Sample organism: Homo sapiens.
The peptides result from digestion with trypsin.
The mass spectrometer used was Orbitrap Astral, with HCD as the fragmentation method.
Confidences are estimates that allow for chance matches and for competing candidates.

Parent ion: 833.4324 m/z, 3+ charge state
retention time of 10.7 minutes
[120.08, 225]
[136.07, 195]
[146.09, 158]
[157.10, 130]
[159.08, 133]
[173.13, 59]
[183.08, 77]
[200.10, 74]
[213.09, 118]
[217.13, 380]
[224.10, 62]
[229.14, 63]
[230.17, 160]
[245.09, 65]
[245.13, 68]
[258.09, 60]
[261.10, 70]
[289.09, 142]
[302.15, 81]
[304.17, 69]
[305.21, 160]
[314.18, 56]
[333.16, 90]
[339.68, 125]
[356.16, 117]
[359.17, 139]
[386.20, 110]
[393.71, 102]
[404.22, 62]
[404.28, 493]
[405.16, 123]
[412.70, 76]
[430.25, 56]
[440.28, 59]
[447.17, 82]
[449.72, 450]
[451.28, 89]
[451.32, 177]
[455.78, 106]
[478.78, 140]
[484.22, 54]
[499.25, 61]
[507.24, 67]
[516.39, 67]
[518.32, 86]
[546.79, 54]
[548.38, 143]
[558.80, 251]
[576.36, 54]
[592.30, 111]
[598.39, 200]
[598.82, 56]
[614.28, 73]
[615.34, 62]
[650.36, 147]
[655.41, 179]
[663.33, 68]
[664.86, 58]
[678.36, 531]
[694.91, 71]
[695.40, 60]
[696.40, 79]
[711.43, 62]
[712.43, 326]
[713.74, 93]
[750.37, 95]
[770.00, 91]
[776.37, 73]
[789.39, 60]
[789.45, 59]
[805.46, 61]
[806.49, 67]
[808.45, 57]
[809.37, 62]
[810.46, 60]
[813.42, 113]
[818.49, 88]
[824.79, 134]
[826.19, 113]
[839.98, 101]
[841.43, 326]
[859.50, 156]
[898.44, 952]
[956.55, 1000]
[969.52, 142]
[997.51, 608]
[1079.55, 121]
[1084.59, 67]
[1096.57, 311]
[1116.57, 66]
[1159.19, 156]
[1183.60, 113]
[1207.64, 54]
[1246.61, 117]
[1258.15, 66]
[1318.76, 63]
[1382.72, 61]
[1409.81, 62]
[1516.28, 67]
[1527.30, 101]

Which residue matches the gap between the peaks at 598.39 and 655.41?
Gap 57.02: glycine (G), residue mass 57.02.

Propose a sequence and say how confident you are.
1. (+304.21)-VNC(+57.02)YGVVSAQC(+57.02)PFGGFK(+304.21) (near certain, 99%)

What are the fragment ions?
451.32 -> y1, 598.39 -> y2, 655.41 -> y3, 712.43 -> y4, 859.50 -> y5, 430.25 -> y5^2+, 956.55 -> y6, 478.78 -> y6^2+, 1116.57 -> y7, 558.80 -> y7^2+, 404.28 -> b1, 518.32 -> b2, 678.36 -> b3, 841.43 -> b4, 898.44 -> b5, 997.51 -> b6, 1096.57 -> b7, 1183.60 -> b8, 1382.72 -> b10, 695.40 -> y4-17, 1079.55 -> b7-17, 650.36 -> a3, 813.42 -> a4, 969.52 -> a6, 157.10 -> int GV, 159.08 -> int SA, 200.10 -> int AQ, 217.13 -> int PF-28, 245.13 -> int PF, 258.09 -> int C(+57.02)P, 261.10 -> int QC(+57.02)-28, 289.09 -> int QC(+57.02), 302.15 -> int PFG, 359.17 -> int PFGG, 386.20 -> int VSAQ, 405.16 -> int C(+57.02)PF, 447.17 -> int SAQC(+57.02), 120.08 -> immonium F, 136.07 -> immonium Y, 305.21 -> cleaved tag

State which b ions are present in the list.
b1, b2, b3, b4, b5, b6, b7, b8 and b10.

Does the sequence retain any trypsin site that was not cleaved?
No.